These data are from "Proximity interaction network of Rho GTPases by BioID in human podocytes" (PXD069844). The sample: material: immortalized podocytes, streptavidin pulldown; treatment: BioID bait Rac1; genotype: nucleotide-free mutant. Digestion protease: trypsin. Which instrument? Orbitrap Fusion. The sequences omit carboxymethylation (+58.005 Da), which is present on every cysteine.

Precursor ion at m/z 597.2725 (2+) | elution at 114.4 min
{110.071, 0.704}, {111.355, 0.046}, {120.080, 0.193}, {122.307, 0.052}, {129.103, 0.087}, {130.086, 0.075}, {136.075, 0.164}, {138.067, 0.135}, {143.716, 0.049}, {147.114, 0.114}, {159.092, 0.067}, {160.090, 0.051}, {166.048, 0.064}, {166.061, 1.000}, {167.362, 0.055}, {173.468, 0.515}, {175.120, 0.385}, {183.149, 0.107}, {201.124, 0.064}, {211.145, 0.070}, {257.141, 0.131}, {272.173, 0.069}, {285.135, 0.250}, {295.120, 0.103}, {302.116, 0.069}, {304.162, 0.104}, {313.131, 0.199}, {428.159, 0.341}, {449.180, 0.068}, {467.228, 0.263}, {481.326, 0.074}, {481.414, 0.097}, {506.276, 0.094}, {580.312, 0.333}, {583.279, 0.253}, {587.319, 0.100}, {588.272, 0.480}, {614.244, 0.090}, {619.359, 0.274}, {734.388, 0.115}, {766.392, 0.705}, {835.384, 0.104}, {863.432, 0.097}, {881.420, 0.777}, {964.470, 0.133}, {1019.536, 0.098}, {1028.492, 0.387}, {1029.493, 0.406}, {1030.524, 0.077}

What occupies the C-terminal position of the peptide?
R, that is, arginine.

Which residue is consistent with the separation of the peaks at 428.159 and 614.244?
Taking the difference yields 186.085, in agreement with tryptophan (W), residue mass 186.079.

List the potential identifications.
(+27.99)-HFDWLYER
Reliability: good

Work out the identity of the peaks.
110.071: immonium H, 120.080: immonium F, 136.075: immonium Y, 138.067: a1, 159.092: immonium W, 166.061: b1, 175.120: y1, 285.135: a2, 295.120: b2-H2O, 302.116: internal-DW, 304.162: y2, 313.131: b2, 428.159: b3, 467.228: y3, 580.312: y4, 588.272: parent-H2O 2+, 614.244: b4, 766.392: y5, 881.420: y6, 1028.492: y7, 1029.493: y7 isotope

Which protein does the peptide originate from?
Sorting nexin-9 (SNX9, Q9Y5X1), residues 289 to 296.

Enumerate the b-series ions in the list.
b1, b2, b3 and b4.